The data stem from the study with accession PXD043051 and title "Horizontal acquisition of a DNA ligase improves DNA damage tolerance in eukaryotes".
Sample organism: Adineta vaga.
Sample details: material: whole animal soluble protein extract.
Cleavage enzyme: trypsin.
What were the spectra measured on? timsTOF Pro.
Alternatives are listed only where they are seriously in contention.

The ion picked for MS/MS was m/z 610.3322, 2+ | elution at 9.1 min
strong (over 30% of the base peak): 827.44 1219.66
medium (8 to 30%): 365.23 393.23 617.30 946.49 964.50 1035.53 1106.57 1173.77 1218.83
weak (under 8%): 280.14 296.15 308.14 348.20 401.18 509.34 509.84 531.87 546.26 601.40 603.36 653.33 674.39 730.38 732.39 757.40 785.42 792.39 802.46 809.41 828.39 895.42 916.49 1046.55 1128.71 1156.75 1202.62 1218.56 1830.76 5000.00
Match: IAAHPLAQNER
Confidence in the match: 0.99
Mods: none; Chemical formula: C52H86N18O16; Share of listed intensity explained: 83%; Backbone bonds with an ion: 9 of 10; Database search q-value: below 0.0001; Observed mass: 1218.650 Da
Annotated peaks: {"827.44": "y7", "1219.66": "parent", "964.50": "y8", "365.23": "a4", "1106.57": "y10", "393.23": "b4", "1035.53": "y9", "617.30": "y5", "946.49": "y8-H2O", "730.38": "y6", "280.14": "internal AAH", "802.46": "b8", "674.39": "b7", "348.20": "internal HPL", "546.26": "y4", "653.33": "internal PLAQNE", "603.36": "b6", "401.18": "y3-NH3", "785.42": "b8-NH3", "916.49": "b9"}